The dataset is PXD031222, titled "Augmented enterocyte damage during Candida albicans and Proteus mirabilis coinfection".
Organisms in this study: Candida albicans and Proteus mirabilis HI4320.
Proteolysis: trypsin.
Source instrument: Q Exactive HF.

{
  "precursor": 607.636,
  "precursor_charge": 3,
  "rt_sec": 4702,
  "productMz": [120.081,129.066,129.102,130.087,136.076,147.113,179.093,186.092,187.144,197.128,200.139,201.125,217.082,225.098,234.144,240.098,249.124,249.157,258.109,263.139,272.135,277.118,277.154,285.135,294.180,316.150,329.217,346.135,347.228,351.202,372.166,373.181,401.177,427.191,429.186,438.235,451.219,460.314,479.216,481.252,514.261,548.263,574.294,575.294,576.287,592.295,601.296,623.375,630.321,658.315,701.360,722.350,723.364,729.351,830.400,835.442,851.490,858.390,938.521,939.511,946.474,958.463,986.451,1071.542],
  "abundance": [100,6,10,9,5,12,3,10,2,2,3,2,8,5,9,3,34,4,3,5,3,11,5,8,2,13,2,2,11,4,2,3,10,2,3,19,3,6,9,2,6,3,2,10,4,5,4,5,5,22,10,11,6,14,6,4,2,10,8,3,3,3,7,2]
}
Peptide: RDELSGAEQIFHSGFK
Confidence in the match: 0.99
Close rivals: none
Formula: C80H121N23O26 | Monoisotopic mass: 1819.8853 Da | Intensity explained: 68% | Backbone bonds with an ion: 13 of 15 | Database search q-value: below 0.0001 | Protein's organism: Proteus mirabilis
Fragment ions:
Imm-F	120.081
internal GA	129.066
y1-H2O	129.102
y1-NH3	130.087
y1	147.113
internal LS	201.125
internal HS	225.098
internal EQ-H2O	240.098
b4-NH3++	249.124
internal EQ	258.109
b2	272.135
y2-NH3	277.154
internal FH	285.135
y2	294.180
y3	351.202
internal FHS	372.166
a3	373.181
b3	401.177
internal FHSG	429.186
y4	438.235
b4	514.261
y5	575.294
b5	601.296
a6	630.321
b6	658.315
a7	701.360
b7	729.351
a8	830.400
y7	835.442
b8	858.390
y8-NH3	946.474
a9	958.463
b9	986.451
Probably mixed in: FESEVYILSK/2 at m/z 607.82, with y2 234.144, b2 277.118, y3 347.228, y4 460.314, y5 623.375, y7 851.490, y8 938.521